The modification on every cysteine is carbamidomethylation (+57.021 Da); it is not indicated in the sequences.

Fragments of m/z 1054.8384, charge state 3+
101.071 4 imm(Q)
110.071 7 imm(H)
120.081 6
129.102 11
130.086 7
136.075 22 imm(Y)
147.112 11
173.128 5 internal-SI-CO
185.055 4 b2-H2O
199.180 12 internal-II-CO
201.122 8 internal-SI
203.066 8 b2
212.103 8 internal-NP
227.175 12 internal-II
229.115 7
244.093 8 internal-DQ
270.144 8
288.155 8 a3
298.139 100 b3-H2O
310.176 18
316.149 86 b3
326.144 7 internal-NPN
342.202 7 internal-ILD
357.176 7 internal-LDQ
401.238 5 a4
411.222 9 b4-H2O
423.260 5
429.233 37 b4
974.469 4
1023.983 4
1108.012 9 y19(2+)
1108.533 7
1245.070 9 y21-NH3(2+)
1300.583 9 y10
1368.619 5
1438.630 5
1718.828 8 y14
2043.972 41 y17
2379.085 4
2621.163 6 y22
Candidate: DSIILDQYGNPNNPLAHYYTTGYEIYQ
Chance of being right: 0.85
Close rivals: none in contention
Modified residues: none
Elemental formula: C144H204N34O47
Calculated mass: 3161.4618 Da
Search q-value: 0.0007
Observed mass: 3161.493 Da
Termini: one end was not made by the enzyme
Order taken from the database: D1-S2, D6-Y8, G9-N10, P11-N13, P14-H17, Y18-Q27

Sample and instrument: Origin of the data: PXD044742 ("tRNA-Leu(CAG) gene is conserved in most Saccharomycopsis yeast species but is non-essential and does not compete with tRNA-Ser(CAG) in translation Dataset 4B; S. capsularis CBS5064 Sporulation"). Origin (species): Saccharomycopsis capsularis. Sample conditions: strain: CBS 5064; material: cells; treatment: sporulation conditions; medium: YM agar; time: 24 days at 25 °C. Proteolytic enzyme: trypsin. The instrument in this experiment was Q Exactive. Fragment peaks have been charge-reduced to 1+ wherever their charge could be determined.